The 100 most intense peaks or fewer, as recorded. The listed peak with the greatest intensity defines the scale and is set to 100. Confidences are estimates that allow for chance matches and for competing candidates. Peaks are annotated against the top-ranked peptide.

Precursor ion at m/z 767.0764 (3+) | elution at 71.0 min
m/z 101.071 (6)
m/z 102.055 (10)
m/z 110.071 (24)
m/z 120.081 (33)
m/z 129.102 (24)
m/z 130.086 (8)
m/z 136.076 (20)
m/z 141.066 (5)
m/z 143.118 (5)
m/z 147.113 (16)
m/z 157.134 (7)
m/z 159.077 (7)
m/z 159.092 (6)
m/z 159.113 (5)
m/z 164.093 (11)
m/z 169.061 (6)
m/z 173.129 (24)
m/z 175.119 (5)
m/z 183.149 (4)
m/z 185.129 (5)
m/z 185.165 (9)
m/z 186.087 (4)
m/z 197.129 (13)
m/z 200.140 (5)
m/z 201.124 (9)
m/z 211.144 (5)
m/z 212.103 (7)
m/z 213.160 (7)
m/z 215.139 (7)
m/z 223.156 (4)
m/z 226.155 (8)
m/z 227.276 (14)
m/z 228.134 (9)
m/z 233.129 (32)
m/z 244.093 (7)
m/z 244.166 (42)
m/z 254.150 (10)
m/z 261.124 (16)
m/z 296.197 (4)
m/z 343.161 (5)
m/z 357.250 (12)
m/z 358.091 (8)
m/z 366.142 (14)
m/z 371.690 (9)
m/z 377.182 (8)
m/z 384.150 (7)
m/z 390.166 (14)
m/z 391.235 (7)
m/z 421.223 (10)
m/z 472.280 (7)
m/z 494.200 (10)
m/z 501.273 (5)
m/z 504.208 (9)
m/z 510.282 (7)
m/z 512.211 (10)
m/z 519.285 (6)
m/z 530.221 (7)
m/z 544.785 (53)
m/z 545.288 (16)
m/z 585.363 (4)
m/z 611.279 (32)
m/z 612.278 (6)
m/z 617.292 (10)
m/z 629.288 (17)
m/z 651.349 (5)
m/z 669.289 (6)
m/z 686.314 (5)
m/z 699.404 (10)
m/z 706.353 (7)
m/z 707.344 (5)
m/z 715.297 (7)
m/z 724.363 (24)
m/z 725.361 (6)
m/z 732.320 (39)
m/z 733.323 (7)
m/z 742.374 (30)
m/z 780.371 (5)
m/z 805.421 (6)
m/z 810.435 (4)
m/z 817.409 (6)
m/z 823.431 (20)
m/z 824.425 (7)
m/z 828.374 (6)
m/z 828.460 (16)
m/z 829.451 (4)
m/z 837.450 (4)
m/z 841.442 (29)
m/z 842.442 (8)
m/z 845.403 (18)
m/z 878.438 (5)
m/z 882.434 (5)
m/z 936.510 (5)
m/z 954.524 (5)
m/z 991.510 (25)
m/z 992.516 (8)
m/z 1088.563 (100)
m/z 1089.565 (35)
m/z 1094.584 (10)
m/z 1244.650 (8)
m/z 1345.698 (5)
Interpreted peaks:
y1 +K: 147.113
y2 +P: 244.166
y3 +L: 357.250
y4 +D: 472.280
y5 +L: 585.363
y6 +N: 699.404
y8 +YE: 991.510
y9 +P: 1088.563
y9 2+: 544.785
y11 +GV: 1244.650
y12 +T: 1345.698
b3 +EGG: 244.093
b6 +GTQ: 530.221
b7 +V: 629.288
b8 +L: 742.374
b9 +V: 841.442
b10 +L: 954.524
y1-H2O: 129.102
y1-NH3: 130.086
y2-H2O: 226.155
y7-H2O: 810.435
b2-H2O: 169.061
b5-H2O: 384.150
b6-H2O: 512.211
b7-H2O: 611.279
b8-H2O: 724.363
b9-H2O: 823.431
b10-H2O: 936.510
b12-H2O: 1094.584
a1: 102.055
a2: 159.077
internal-LP-CO: 183.149
internal-VL-CO: 185.165
internal-VP: 197.129
internal-QV-CO: 200.140
internal-LP: 211.144
internal-VL: 213.160
internal-LT: 215.139
internal-QV: 228.134
internal-PY-CO: 233.129
internal-GVP: 254.150
internal-PY: 261.124
internal-NLD: 343.161
internal-PYE: 390.166
internal-PYEN: 504.208
internal-PYENL: 617.292
internal-PYENLD: 732.320
Imm-Q: 101.071
Imm-Y: 136.076
y9 2+ isotope: 545.288
b7-H2O isotope: 612.278
b8-H2O isotope: 725.361
internal-PYENLD isotope: 733.323
b9 isotope: 842.442
y8 isotope: 992.516
y9 isotope: 1089.565
Possible sequences:
- EGGGTQVLVLTGVPYENLDLPK, firm
Mods: none
Chemical formula: C103H167N25O34
Monoisotopic mass: 2298.2107 Da
Explained intensity: 70%
Bond coverage: 15 of 21
Measured neutral mass: 2298.207 Da

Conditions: Proteins were proteolysed with trypsin. Fragmentation = HCD.